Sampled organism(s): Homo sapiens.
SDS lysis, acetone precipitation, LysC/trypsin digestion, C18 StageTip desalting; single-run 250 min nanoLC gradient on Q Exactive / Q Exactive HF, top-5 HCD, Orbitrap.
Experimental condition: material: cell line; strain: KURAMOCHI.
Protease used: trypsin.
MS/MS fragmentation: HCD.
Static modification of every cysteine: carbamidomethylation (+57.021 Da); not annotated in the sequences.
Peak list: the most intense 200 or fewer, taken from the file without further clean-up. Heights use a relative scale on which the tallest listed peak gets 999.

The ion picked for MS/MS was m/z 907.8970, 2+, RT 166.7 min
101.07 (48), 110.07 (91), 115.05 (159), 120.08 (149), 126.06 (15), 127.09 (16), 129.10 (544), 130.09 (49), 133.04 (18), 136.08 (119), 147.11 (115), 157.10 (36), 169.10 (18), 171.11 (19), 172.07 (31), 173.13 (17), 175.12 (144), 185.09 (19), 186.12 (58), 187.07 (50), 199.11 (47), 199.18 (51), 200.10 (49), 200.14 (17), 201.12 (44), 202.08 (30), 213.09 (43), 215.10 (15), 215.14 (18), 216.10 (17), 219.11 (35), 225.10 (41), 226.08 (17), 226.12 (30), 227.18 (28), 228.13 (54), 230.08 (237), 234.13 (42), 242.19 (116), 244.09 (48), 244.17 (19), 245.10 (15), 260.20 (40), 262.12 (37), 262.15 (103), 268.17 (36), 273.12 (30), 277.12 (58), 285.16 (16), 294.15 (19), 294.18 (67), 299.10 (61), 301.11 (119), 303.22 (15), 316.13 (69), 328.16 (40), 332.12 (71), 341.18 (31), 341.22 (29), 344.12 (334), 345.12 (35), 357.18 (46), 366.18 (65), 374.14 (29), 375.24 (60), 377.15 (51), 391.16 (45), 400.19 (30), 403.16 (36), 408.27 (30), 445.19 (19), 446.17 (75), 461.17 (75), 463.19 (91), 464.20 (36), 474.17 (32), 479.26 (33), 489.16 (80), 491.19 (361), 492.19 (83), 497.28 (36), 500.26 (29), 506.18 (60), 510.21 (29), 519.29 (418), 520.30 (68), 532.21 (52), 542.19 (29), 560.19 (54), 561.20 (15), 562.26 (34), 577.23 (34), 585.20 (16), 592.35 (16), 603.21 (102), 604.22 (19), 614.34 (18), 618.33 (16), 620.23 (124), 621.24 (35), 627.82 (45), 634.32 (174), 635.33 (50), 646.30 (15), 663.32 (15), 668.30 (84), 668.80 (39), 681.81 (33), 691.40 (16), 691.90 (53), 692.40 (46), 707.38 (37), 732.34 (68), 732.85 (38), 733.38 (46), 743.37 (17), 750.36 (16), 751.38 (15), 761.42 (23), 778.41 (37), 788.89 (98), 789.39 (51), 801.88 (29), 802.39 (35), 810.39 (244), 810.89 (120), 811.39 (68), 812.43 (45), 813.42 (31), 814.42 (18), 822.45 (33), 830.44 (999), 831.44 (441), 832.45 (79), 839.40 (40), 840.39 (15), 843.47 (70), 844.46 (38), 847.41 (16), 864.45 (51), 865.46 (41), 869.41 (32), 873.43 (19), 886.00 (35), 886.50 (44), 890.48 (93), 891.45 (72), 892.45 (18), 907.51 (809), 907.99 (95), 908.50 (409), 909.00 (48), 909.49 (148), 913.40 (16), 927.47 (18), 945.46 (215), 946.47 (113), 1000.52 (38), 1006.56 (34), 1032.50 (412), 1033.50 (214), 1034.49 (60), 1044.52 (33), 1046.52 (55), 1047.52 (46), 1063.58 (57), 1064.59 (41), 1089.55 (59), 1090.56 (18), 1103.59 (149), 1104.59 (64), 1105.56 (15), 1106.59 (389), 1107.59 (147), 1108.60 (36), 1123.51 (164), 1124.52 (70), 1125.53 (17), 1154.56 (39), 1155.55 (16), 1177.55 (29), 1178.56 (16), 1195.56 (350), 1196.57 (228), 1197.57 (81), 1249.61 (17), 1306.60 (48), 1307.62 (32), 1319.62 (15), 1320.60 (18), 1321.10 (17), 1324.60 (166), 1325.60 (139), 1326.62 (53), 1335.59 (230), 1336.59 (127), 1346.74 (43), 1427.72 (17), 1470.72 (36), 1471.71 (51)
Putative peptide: [+43.0058]-ADNFEYSDPVDGSISR
P(correct): 99%
Other contenders: none
Modified residues: carbamylation on the N-terminus
Formula: C76H111N21O31
Calculated mass: 1813.7755 Da
Intensity explained: 45%
Bond coverage: 14 of 15
Taxon: Homo sapiens
Assignments: b1 at 115.05; immonium F at 120.08; immonium Y at 136.08; internal SI-CO at 173.13; y1 at 175.12; internal DP-CO at 185.09; internal SI at 201.12; a2 at 202.08; internal DP at 213.09; internal VD at 215.10; b2 at 230.08; internal NF-CO at 234.13; internal NF at 262.12; y2 at 262.15; internal FE at 277.12; a3 at 316.13; b3 at 344.12; b3 13C at 345.12; y3 at 375.24; internal DNF at 377.15; internal NFE at 391.16; a4 at 463.19; a4 13C at 464.20; b4-NH3 at 474.17; b4 at 491.19; b4 13C at 492.19; y5 at 519.29; y5 13C at 520.30; b5-NH3 at 603.21; b5-NH3 13C at 604.22; b5 at 620.23; b5 13C at 621.24; y6 at 634.32; y6 13C at 635.33; y7 at 733.38; y8-H2O at 812.43; y8 at 830.44; y8 13C at 831.44; y8 13C2 at 832.45; y9 at 945.46; y9 13C at 946.47; y10 at 1032.50; y10 13C at 1033.50; y10 13C2 at 1034.49; y11-H2O at 1177.55; y11-H2O 13C at 1178.56; y11 at 1195.56; y11 13C at 1196.57; y11 13C2 at 1197.57; y12-H2O at 1306.60; y12 at 1324.60; y12 13C at 1325.60; y12 13C2 at 1326.62